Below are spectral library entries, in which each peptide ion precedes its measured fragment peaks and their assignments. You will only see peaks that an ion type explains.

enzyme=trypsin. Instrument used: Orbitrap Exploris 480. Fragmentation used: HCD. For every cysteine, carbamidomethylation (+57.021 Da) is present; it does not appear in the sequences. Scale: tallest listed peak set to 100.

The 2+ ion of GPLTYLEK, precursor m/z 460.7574
127.086(83) = a2
129.102(100) = y1-H2O
130.086(17) = y1-NH3
136.076(32) = imm Y
147.113(36) = y1
155.081(76) = b2
276.155(14) = y2
318.176(21) = y5-H2O^2+
389.240(14) = y3
432.249(19) = y7^2+
552.299(18) = y4
653.348(55) = y5
766.435(48) = y6
Match confidence: high

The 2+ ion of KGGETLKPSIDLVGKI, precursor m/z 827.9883
186.123(49) = b2
260.196(28) = y2
317.218(67) = y3
372.188(14) = b4
416.286(17) = y4
529.371(17) = y5
586.318(36) = b6
620.353(32) = b12^2+
669.884(48) = b13^2+
714.418(79) = b7
753.441(14) = b15-H2O^2+
762.442(100) = b15^2+
818.990(44) = parent-H2O^2+
941.567(63) = y9
1069.666(21) = y10
1126.609(26) = b11
1239.693(28) = b12
1338.762(68) = b13
1395.782(26) = b14
Match confidence: high